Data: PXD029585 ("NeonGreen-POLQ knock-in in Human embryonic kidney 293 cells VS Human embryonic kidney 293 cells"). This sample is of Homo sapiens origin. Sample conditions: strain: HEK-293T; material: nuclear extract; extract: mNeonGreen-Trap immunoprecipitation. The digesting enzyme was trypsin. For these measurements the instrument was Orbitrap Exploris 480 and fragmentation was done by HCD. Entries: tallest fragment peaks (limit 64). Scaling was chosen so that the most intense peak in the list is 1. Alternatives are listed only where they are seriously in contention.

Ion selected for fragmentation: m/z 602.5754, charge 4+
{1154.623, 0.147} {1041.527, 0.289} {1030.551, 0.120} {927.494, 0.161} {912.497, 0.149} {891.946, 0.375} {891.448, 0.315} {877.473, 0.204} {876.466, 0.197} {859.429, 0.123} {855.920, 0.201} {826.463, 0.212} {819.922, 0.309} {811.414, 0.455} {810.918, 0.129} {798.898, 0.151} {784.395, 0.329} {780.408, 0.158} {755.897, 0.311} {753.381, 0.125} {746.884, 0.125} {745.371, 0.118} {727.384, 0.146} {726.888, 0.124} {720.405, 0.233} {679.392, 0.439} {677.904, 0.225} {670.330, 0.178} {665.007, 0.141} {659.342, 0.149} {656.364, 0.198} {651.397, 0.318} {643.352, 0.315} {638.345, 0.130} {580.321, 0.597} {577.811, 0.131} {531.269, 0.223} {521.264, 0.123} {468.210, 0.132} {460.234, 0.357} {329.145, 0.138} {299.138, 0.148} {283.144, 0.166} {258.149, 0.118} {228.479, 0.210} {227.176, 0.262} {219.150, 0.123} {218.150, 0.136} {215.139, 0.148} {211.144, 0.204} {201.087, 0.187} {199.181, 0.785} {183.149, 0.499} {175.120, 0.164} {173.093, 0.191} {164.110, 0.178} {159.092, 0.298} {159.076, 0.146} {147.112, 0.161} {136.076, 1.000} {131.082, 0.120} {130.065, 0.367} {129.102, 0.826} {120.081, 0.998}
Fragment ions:
m/z 147.112: y_1
m/z 727.384: y_6
m/z 784.395: y_7
m/z 912.497: y_8
m/z 1041.527: y_9
m/z 521.264: y_9++
m/z 1154.623: y_10
m/z 577.811: y_10++
m/z 755.897: y_13++
m/z 819.922: y_14++
m/z 876.466: y_15++
m/z 227.176: b_2
m/z 656.364: b_6
m/z 129.102: y_1-H2O
m/z 258.149: y_2-H2O
m/z 746.884: y_13-H2O++
m/z 810.918: y_14-H2O++
m/z 811.414: y_14-NH3++
m/z 638.345: b_6-H2O
m/z 199.181: a_2
m/z 329.145: int. AEQ
Candidates: {"LIAEQTLQENLIEKGSNLHEK": "99%"}
Theoretical neutral mass: 2406.2755 Da | Precursor mass error: -1.2 ppm | Matched intensity: 33% | Bonds covered: 10 of 20 | Species: Homo sapiens | Precursor neutral mass: 2406.272 Da | Residues the ladder does not order: A3-T6, E9-L11, S16-E20